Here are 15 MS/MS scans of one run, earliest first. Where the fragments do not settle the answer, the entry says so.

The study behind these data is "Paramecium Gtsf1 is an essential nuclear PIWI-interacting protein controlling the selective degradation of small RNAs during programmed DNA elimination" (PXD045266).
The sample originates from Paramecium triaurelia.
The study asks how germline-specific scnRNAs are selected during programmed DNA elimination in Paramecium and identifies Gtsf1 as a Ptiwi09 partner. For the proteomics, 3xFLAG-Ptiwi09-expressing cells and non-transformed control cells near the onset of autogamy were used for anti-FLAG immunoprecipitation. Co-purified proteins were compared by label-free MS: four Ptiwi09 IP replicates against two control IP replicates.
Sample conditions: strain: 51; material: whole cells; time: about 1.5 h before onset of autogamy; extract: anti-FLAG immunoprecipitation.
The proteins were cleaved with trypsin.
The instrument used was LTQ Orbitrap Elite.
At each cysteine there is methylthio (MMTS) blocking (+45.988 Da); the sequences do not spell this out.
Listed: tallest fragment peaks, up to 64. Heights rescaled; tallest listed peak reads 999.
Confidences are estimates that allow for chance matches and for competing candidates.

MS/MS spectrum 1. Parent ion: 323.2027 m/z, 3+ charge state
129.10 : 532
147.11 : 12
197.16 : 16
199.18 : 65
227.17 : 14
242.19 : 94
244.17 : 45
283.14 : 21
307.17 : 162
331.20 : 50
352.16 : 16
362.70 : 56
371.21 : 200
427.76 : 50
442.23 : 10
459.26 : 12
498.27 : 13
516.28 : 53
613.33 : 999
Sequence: IIKHSELK 0.85
Fragment ions: y5 at 613.33, y1-H2O at 129.10, y6++ at 371.21, y5++ at 307.17, y2-H2O at 242.19, a2 at 199.18, y6-NH3++ at 362.70, y7++ at 427.76, b2 at 227.17, y1 at 147.11

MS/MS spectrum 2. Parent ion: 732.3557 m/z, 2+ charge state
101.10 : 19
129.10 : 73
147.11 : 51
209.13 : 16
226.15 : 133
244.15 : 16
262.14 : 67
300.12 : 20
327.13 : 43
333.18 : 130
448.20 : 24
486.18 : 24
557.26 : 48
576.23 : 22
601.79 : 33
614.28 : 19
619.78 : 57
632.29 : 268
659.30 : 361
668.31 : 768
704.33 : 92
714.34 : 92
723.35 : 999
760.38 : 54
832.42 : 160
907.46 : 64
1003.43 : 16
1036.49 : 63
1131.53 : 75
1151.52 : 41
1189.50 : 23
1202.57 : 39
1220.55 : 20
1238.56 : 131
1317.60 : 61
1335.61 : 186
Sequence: KPSDEFKP[+15.9949]ADADK 0.75
Fragment ions: precursor-H2O++ at 723.35, y12++ at 668.31, b12++ at 659.30, y6 at 632.29, y12 at 1335.61, b7 at 832.42, y11 at 1238.56, y3 at 333.18, b6 at 704.33, b10 at 1131.53, y1-H2O at 129.10, y2 at 262.14, y8 at 907.46, y9 at 1036.49, b12 at 1317.60, y11++ at 619.78, y7 at 760.38, y1 at 147.11, b5 at 557.26, y10 at 1151.52, b11 at 1202.57, b11++ at 601.79, int(P[+15.9949]ADAD) at 486.18, y4 at 448.20, int(PSDEF) at 576.23, y11-H2O at 1220.55, int(PSD) at 300.12, y6-H2O at 614.28, b2-NH3 at 209.13

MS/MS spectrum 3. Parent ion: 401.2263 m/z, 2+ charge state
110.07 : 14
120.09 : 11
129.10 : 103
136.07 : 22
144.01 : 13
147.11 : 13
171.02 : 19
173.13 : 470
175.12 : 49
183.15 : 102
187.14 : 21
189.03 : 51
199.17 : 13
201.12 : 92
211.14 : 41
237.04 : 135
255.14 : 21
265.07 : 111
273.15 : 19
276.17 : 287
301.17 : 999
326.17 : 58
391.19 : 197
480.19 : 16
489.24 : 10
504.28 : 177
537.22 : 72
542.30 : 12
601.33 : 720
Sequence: SLPIDTR 0.98
Fragment ions: y5++ at 301.17, y5 at 601.33, a2 at 173.13, y2 at 276.17, y3 at 391.19, y4 at 504.28, int(LP-CO) at 183.15, b2 at 201.12, int(PID) at 326.17, y1 at 175.12, int(LP) at 211.14

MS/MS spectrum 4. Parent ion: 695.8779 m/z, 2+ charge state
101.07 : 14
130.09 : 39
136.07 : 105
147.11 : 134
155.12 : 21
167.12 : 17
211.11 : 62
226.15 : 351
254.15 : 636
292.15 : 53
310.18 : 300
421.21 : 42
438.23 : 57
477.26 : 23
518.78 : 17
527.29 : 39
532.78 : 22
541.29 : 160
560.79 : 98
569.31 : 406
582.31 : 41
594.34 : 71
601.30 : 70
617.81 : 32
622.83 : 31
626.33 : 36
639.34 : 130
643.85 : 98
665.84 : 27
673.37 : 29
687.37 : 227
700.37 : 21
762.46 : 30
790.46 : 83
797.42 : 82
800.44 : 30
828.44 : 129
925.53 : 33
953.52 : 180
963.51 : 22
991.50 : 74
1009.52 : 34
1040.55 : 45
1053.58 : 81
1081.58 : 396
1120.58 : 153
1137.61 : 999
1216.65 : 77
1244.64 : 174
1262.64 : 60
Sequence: [+26.0157]-LNPSRPVYQYK 0.65
Fragment ions: y9 at 1137.61, b2 at 254.15, y9++ at 569.31, b9 at 1081.58, a2 at 226.15, y2 at 310.18, precursor-NH3++ at 687.37, b8 at 953.52, b10 at 1244.64, b9++ at 541.29, y9-NH3 at 1120.58, y1 at 147.11, imm Y at 136.07, y9-NH3++ at 560.79, b7 at 790.46, y6 at 797.42, a9 at 1053.58, a10 at 1216.65, b5 at 594.34, y4 at 601.30, b4 at 438.23, y8 at 1040.55, b4-NH3 at 421.21, y1-NH3 at 130.09, y10++ at 626.33, a8 at 925.53, y10-NH3++ at 617.81, b10++ at 622.83, a7 at 762.46, b8++ at 477.26, b9-NH3++ at 532.78, y5 at 700.37, imm Q at 101.07

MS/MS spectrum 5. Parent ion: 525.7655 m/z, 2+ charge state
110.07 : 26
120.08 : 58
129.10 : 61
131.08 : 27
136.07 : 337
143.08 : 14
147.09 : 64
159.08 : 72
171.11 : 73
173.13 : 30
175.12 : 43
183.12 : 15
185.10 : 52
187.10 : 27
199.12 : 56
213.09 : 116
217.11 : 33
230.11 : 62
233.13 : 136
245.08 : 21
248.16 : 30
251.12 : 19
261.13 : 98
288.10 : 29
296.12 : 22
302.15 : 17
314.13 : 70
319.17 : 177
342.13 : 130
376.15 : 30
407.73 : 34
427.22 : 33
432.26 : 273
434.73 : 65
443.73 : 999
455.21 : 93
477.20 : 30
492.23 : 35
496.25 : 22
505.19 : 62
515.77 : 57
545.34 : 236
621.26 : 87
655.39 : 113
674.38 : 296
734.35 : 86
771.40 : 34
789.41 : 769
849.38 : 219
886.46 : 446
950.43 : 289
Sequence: YPDELISGR picked at isotope +1 0.90
Fragment ions: y8++ at 443.73, y7 at 789.41, y8 at 886.46, imm Y at 136.07, y6 at 674.38, y4 at 432.26, y5 at 545.34, y3 at 319.17, int(PDE) at 342.13, int(PD) at 213.09, int(PDEL) at 455.21, y8-H2O++ at 434.73, b4 at 505.19, y1 at 175.12, y7-H2O at 771.40, a4 at 477.20, b3 at 376.15, int(DE) at 245.08, y3-NH3 at 302.15

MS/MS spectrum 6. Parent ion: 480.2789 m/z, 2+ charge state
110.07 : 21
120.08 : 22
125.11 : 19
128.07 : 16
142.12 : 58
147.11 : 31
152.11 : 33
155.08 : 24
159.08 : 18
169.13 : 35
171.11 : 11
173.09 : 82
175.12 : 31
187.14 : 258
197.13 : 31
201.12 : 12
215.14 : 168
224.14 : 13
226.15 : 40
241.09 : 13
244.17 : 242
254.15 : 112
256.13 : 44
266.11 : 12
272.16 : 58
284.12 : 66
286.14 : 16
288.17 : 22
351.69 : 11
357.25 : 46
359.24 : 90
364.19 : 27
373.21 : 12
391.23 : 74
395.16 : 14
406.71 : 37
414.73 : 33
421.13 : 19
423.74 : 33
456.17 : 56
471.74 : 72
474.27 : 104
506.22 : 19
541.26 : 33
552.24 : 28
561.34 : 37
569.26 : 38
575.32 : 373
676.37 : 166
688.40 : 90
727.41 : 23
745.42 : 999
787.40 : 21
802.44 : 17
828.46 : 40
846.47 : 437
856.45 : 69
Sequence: LTGLTDAIR 0.99
Fragment ions: y7 at 745.42, y8 at 846.47, y5 at 575.32, a2 at 187.14, a3 at 244.17, b2 at 215.14, b3-H2O at 254.15, y4 at 474.27, y3 at 359.24, y6 at 688.40, b3 at 272.16, y8-H2O at 828.46, y8-H2O++ at 414.73, y8++ at 423.74, b2-H2O at 197.13, y1 at 175.12, y7-H2O at 727.41, y7++ at 373.21, int(GL) at 171.11

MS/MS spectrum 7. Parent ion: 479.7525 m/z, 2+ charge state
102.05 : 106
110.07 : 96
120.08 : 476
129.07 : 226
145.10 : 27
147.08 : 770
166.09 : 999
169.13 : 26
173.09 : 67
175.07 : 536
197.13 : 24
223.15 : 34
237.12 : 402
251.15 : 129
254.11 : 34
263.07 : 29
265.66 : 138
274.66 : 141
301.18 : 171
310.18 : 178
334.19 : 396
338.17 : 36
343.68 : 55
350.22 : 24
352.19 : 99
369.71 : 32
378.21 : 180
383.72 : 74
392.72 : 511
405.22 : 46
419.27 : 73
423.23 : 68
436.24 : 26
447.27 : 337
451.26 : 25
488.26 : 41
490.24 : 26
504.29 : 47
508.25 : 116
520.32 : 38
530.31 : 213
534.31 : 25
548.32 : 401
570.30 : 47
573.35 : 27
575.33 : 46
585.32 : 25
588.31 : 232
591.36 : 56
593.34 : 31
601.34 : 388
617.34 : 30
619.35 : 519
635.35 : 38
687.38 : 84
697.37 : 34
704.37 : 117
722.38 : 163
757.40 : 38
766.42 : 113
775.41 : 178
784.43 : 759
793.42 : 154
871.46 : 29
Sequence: SSPVHLTAF 0.99
Fragment ions: y1 at 166.09, a2 at 147.08, y7 at 784.43, b2 at 175.07, int(PVHLTA) at 619.35, y7++ at 392.72, imm F at 120.08, y2 at 237.12, int(PVHLT) at 548.32, int(PVH) at 334.19, int(PVHL) at 447.27, y5 at 588.31, b8-H2O at 775.41, b7 at 722.38, b8 at 793.42, int(HL) at 251.15, b7-H2O at 704.37, b5 at 508.25, y7-H2O at 766.42, int(HLT) at 352.19, imm H at 110.07, y6 at 687.38, y7-H2O++ at 383.72, int(HLTA) at 423.23, int(TA) at 173.09, y5-H2O at 570.30, y3 at 338.17, b3-H2O at 254.11, int(HL-CO) at 223.15, y8 at 871.46, int(TA-CO) at 145.10, int(PV-CO) at 169.13, y8++ at 436.24, b5-H2O at 490.24, y4 at 451.26, int(PV) at 197.13, int(VHL) at 350.22

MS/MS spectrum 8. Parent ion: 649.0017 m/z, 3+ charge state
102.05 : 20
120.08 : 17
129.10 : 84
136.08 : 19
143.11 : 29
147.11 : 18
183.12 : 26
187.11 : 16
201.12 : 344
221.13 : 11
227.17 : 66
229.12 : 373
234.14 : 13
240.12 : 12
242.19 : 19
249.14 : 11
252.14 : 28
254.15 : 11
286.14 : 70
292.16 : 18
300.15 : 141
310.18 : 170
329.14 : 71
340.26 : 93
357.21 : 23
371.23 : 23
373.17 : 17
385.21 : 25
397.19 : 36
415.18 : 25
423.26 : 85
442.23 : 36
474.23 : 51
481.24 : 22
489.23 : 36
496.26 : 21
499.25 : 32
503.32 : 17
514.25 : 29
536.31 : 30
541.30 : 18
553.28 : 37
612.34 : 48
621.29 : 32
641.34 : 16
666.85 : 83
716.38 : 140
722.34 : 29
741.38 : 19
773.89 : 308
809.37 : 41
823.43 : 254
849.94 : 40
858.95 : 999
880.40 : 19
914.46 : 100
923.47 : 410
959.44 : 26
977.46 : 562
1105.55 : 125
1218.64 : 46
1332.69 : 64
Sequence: VEAVDVNLKPASTFTN[-17.0265]EK 0.70
Fragment ions: y16++ at 858.95, y9 at 977.46, y17++ at 923.47, b2 at 229.12, a2 at 201.12, y14++ at 773.89, y15++ at 823.43, b3 at 300.15, y13++ at 716.38, y10 at 1105.55, y17-H2O++ at 914.46, y12++ at 666.85, int(DVN) at 329.14, int(AVD) at 286.14, y12 at 1332.69, b12++ at 612.34, y11 at 1218.64, y7 at 809.37, y16-H2O++ at 849.94, y10++ at 553.28, y9++ at 489.23, int(DVNL) at 442.23, y5 at 621.29, b5 at 514.25, y6 at 722.34, y9-H2O at 959.44, int(EAVD) at 415.18, int(AVDV) at 385.21, imm E at 102.05, y8 at 880.40, int(LK) at 242.19, y1 at 147.11, imm F at 120.08, y3 at 373.17

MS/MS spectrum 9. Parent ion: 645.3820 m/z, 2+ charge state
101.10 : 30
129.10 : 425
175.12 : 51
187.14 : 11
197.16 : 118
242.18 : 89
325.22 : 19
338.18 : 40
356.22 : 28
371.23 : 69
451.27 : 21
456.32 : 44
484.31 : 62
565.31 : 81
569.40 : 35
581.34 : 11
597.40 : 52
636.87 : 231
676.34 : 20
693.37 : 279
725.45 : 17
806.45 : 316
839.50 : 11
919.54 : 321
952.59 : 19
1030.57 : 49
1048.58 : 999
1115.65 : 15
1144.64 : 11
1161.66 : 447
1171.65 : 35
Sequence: none found

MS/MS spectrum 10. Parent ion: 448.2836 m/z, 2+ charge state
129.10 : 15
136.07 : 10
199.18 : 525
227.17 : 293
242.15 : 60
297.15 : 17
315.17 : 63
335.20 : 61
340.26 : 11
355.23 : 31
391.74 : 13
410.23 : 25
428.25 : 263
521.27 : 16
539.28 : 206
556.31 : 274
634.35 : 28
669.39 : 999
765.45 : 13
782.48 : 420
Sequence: ILIQLN[-17.0265]AK 0.75
Fragment ions: y6 at 669.39, a2 at 199.18, y7 at 782.48, b2 at 227.17, y5 at 556.31, y4 at 428.25, y5-NH3 at 539.28, y3 at 315.17, y6++ at 335.20, int(IQ) at 242.15, int(LIQ) at 355.23, y3-H2O at 297.15, y1-H2O at 129.10, y7-NH3 at 765.45, y7++ at 391.74, b3 at 340.26

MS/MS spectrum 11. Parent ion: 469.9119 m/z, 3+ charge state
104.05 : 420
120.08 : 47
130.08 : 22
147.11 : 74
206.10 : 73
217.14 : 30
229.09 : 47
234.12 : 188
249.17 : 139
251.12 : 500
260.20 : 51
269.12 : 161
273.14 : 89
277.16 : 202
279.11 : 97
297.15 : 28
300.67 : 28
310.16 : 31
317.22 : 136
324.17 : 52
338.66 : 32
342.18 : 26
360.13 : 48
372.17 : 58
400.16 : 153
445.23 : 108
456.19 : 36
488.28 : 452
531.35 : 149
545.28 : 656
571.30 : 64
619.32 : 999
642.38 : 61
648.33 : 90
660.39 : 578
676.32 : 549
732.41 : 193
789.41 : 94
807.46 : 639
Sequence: [+26.0157]-IHPGNMLMGNGLK 0.90
Fragment ions: y6 at 619.32, b5 at 545.28, b6 at 676.32, y5 at 488.28, imm M at 104.05, b2 at 277.16, y7 at 732.41, int(PGN) at 269.12, int(PGNM) at 400.16, a2 at 249.17, y3 at 317.22, b7 at 789.41, a6 at 648.33, b5++ at 273.14, y1 at 147.11, y2 at 260.20, int(MGNG) at 360.13, int(GNG) at 229.09, b6++ at 338.66, y6++ at 310.16, int(GNGL) at 342.18, b2-H2O++ at 130.08

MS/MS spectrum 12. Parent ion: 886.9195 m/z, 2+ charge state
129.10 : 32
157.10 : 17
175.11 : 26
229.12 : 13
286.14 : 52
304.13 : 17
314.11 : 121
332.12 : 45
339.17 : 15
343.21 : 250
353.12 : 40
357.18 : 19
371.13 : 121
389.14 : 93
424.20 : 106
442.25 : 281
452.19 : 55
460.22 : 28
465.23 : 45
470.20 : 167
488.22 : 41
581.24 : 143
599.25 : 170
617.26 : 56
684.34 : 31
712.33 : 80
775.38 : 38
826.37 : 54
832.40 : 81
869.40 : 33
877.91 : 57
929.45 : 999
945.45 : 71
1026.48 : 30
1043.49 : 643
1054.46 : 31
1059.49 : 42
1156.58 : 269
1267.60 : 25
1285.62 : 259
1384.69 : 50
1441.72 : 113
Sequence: EW[+15.9949]GVEINPGSMDVPAR 0.75
Fragment ions: y9 at 929.45, y10 at 1043.49, y11 at 1156.58, y12 at 1285.62, y3 at 343.21, b5-H2O at 599.25, b4-H2O at 470.20, b2-H2O at 314.11, b3-H2O at 371.13, y14 at 1441.72, b3 at 389.14, y8 at 832.40, b6-H2O at 712.33, precursor-H2O++ at 877.91, b5 at 617.26, b7-H2O at 826.37, int(GVE) at 286.14, y13 at 1384.69, b2 at 332.12, y9++ at 465.23, y7 at 775.38, int(GV-CO) at 129.10, y13-NH3++ at 684.34, y10-NH3 at 1026.48, y12-H2O at 1267.60, int(EIN) at 357.18, int(GV) at 157.10, a2 at 304.13, int(EIN-H2O) at 339.17, int(VE) at 229.12

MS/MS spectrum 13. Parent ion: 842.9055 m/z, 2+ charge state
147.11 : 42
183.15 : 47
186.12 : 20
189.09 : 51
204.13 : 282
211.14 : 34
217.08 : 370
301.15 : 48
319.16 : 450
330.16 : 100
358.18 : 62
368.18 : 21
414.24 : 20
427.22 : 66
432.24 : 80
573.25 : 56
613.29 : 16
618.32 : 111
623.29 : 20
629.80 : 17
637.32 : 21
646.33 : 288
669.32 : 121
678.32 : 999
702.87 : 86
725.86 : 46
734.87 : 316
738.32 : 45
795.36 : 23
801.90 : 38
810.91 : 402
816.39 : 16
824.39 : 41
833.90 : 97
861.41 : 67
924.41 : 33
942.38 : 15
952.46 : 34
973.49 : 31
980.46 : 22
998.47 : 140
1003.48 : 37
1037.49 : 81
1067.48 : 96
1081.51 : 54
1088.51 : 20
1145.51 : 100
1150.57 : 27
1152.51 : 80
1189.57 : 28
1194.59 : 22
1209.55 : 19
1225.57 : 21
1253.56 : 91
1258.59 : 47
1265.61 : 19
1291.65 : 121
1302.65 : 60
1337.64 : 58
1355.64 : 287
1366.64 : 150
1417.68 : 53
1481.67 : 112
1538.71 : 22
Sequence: no confident match

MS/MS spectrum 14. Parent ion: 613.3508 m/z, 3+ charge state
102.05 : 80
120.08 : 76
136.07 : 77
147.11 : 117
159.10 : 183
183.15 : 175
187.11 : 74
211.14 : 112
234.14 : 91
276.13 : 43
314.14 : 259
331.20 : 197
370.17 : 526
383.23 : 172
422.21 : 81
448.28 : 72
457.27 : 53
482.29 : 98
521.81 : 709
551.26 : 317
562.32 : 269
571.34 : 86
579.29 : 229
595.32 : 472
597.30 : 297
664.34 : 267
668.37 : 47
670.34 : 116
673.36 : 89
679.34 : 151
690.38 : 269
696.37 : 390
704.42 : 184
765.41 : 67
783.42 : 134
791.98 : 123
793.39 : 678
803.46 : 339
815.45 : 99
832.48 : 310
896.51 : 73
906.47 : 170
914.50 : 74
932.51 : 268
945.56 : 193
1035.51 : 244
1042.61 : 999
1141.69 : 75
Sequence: NQAPSVVVPLQTTELIK picked at isotope +1 0.99
Fragment ions: y9 at 1042.61, y9++ at 521.81, b7 at 696.37, y7 at 832.48, b6 at 597.30, b3 at 314.14, b6-H2O at 579.29, y8 at 945.56, y6 at 704.42, int(PL-CO) at 183.15, int(PSVV) at 383.23, b7-NH3 at 679.34, y1 at 147.11, int(PLQTTE) at 670.34, int(PL) at 211.14, y7-NH3 at 815.45, y10++ at 571.34, imm E at 102.05, y10 at 1141.69, int(TELI) at 457.27, a7 at 668.37

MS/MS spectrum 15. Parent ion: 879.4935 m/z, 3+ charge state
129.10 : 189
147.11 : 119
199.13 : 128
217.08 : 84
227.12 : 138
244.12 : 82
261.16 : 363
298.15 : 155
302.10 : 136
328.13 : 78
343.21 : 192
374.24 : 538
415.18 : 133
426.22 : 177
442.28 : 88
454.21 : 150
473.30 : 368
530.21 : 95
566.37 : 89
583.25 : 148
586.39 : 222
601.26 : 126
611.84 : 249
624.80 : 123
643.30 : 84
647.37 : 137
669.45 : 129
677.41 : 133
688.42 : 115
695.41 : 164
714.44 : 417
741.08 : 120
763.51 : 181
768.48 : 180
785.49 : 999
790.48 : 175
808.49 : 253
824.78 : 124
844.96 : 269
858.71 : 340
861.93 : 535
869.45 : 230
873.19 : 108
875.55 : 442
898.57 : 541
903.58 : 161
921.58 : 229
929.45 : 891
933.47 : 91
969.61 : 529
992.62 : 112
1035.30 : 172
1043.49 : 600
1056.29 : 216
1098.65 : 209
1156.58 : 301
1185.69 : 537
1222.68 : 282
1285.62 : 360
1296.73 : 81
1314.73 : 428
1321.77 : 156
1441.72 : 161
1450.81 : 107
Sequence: ENKPLLLIADDVESEALAQLVLNK picked at isotope +1 0.50; ENKPLLIIADDVESEALAQLVLNK picked at isotope +1 0.50
Mass alone cannot separate the I and L versions.
Fragment ions for the first candidate: y7 at 785.49, y8 at 898.57, y3 at 374.24, y11 at 1185.69, y9 at 969.61, y12 at 1314.73, y6 at 714.44, y4 at 473.30, y2 at 261.16, b11 at 1222.68, b7 at 808.49, b11++ at 611.84, b16++ at 869.45, b8 at 921.58, y5 at 586.39, y10 at 1098.65, y1-H2O at 129.10, b7-H2O at 790.48, b6 at 695.41, int(ADD) at 302.10, int(IADD) at 415.18, b6-H2O at 677.41, y1 at 147.11, b9 at 992.62, int(ES) at 217.08, y12-H2O at 1296.73